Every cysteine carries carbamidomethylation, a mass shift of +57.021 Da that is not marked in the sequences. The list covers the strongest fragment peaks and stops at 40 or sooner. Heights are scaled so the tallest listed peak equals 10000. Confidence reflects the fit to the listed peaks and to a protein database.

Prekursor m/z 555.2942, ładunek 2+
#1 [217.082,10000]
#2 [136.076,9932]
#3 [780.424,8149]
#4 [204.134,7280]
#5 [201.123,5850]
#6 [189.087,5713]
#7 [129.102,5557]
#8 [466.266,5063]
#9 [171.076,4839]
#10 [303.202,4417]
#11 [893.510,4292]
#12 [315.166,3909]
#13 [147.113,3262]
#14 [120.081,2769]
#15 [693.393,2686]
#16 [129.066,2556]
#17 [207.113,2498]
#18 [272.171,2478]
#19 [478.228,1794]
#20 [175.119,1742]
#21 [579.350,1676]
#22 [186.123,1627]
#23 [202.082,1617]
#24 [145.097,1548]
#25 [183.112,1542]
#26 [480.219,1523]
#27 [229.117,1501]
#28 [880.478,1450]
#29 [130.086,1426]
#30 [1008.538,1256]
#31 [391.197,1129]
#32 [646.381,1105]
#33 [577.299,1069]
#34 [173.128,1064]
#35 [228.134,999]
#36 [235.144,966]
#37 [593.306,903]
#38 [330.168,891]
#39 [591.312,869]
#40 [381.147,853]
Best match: TDLSNIYVGK [near certain, 99%]
Elemental formula: C49H80N12O17 | Precursor mass error: -2.3 ppm | Explained intensity: 77% | Bond coverage: 9 of 9 | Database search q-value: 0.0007 | Stretches of unproven order: none
Fragment assignments: 217.08 b2 | 136.08 imm(Y) | 780.42 y7 | 204.13 y2 | 201.12 int. LS | 189.09 a2 | 129.10 y1-H2O | 466.27 y4 | 303.20 y3 | 893.51 y8 | 315.17 int. LSN | 147.11 y1 | 693.39 y6 | 478.23 int. SNIY | 579.35 y5 | 186.12 y2-H2O | 202.08 int. SN | 183.11 int. LS-H2O | 229.12 int. DL | 130.09 y1-NH3 | 1008.54 y9 | 391.20 int. NIY | 173.13 int. LS-CO | 228.13 int. NI | 330.17 b3

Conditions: The digesting enzyme was trypsin. Fragmentation: HCD; instrument: Q Exactive HF.